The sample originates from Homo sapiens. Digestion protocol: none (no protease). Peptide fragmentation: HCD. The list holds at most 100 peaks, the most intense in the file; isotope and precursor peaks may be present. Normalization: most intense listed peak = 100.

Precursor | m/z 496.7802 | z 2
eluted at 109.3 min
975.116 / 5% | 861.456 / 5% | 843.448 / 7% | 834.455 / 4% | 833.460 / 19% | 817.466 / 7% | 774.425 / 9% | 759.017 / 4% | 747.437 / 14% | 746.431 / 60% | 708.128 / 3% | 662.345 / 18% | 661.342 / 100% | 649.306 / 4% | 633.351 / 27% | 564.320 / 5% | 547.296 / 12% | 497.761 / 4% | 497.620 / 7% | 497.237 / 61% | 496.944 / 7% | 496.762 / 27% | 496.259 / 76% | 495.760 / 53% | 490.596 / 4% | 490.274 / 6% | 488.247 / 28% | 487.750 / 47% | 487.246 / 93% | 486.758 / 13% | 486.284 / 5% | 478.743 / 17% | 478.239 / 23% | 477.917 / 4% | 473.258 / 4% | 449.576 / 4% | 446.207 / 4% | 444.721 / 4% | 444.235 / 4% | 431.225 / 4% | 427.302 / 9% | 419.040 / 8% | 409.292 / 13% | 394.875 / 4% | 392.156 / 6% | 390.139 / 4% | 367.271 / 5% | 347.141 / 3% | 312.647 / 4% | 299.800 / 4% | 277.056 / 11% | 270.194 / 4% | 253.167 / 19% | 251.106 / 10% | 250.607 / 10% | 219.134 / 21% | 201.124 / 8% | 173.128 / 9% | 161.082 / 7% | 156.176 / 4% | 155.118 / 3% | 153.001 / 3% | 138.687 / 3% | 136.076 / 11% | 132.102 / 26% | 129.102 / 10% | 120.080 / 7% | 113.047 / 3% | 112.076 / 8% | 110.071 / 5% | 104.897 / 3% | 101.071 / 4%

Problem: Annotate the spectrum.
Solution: y1 +L = 132.102, y2 +S = 219.134, b2 +LR = 270.194, b4 +YG = 490.274, b5 +G = 547.296, b6 +N = 661.342, b7 +L = 774.425, b8 +S = 861.456, y2-H2O = 201.124, b2-NH3 = 253.167, b8-H2O = 843.448, a7 = 746.431, a8 = 833.460, int YGGN = 392.156, Y immonium = 136.076, b6 M+1 = 662.345, a7 M+1 = 747.437

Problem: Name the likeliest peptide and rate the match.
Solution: LRYGGNLSL, probability 99%

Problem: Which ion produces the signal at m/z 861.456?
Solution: m/z 861.456 corresponds to b8, i.e. the first 8 residues (LRYGGNLS), charge 1+.

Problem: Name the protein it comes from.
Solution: DDB1- and CUL4-associated factor 5 (DCAF5, Q96JK2), residues 225 to 233.